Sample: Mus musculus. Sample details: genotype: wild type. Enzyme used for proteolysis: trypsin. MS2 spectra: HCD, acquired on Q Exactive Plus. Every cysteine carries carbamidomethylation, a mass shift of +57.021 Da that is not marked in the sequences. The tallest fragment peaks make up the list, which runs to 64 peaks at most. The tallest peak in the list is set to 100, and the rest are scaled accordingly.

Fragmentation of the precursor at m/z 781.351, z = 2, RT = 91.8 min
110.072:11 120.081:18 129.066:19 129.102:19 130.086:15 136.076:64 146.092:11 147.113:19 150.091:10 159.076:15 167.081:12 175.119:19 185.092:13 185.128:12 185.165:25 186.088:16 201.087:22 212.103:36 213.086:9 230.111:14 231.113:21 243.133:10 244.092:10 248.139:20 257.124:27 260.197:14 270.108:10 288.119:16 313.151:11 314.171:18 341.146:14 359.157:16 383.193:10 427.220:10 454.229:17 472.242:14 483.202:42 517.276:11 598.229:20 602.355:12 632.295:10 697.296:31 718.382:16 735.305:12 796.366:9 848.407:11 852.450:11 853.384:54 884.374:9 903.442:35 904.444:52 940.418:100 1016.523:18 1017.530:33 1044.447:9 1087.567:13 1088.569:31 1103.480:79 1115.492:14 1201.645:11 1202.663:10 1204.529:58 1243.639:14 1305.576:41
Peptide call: not identified